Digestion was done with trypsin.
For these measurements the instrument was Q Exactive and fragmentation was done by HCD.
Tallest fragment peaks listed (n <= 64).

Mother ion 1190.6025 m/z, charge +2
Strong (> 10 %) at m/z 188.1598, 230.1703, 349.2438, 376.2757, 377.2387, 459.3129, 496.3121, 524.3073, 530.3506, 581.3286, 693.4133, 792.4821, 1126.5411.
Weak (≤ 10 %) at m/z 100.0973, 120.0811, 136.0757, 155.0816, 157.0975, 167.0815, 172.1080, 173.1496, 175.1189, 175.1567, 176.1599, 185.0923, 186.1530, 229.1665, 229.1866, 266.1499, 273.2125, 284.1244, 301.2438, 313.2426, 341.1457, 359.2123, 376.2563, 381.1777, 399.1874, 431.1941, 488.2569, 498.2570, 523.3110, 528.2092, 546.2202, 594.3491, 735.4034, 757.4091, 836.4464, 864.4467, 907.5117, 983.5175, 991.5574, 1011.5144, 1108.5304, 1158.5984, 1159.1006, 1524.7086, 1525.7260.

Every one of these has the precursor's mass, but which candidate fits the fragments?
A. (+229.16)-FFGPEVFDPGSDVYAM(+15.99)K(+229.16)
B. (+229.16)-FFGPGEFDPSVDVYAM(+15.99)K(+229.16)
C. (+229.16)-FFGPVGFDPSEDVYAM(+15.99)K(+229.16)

B
The b and y ions that match come to 8 for A, 12 for B and 8 for C.

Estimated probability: 99%
Peaks accounted for: 376.2757 [y1 +K(+229.16)], 523.3110 [y2 +M(+15.99)], 594.3491 [y3 +A], 757.4091 [y4 +Y], 377.2387 [b1 +(+229.16)-F], 524.3073 [b2 +F], 581.3286 [b3 +G], 735.4034 [b5 +PG], 864.4467 [b6 +E], 1011.5144 [b7 +F], 1126.5411 [b8 +D], 1524.7086 [b12], 459.3129 [y2-CH4SO], 530.3506 [y3-CH4SO], 693.4133 [y4-CH4SO], 792.4821 [y5-CH4SO], 907.5117 [y6-CH4SO], 1108.5304 [b8-H2O], 349.2438 [a1], 496.3121 [a2], 836.4464 [a6], 983.5175 [a7], 1158.5984 [precursor-CH4SO^2], 155.0816 [internal-GP], 157.0975 [internal-PS-CO], 167.0815 [internal-PS-H2O], 185.0923 [internal-PS], 284.1244 [internal-PGE], 341.1457 [internal-GPGE], 399.1874 [internal-DPSV], 431.1941 [internal-PGEF], 498.2570 [internal-PSVDV], 546.2202 [internal-PGEFD], 120.0811 [imm. F], 136.0757 [imm. Y], 230.1703 [whole tag], 1159.1006 [precursor-CH4SO^2 13C]